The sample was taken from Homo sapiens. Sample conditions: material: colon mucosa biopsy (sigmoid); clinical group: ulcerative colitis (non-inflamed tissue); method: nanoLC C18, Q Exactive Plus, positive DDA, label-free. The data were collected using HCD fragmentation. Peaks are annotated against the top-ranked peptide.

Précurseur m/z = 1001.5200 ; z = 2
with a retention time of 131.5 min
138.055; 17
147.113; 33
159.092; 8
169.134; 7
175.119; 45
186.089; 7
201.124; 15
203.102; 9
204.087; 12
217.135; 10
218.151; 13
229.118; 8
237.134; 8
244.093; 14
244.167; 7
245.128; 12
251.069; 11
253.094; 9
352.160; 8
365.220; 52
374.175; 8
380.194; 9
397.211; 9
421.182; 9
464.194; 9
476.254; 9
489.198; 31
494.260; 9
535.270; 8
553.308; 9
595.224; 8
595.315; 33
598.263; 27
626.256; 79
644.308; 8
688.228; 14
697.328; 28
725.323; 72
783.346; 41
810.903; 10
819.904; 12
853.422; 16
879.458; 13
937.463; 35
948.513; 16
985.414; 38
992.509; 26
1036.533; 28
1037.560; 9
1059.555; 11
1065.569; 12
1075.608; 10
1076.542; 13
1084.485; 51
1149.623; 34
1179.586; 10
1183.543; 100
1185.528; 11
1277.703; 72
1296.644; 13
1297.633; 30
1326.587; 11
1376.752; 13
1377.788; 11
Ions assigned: y1 at 147.113; y2 at 218.151; y3 at 365.220; y4 at 494.260; y5 at 595.315; y8 at 937.463; y9 at 1036.533; y10 at 1149.623; y11 at 1277.703; y15^2 at 879.458; b2 at 245.128; b3 at 374.175; b4 at 489.198; b5 at 626.256; b6 at 725.323; b7 at 853.422; b9 at 1065.569; y2-NH3 at 201.124; y4-H2O at 476.254; b14-NH3^2 at 810.903; a2 at 217.135; a5 at 598.263; a6 at 697.328; precursor-H2O^2 at 992.509; internal EV at 229.118; internal HV at 237.134; internal NE at 244.093; internal DH at 253.094; internal DHV at 352.160
Peptide call: PFEDHVKLVNEVTEFAK (0.99)
Monoisotopic mass: 2001.0207 Da
Precursor error: +2.3 ppm
From protein: Albumin (ALB, P02768)
Position in protein: 59-75
Species: Homo sapiens
Measured neutral mass: 2001.025 Da
Stretches of unproven order: P1-F2, N10-V12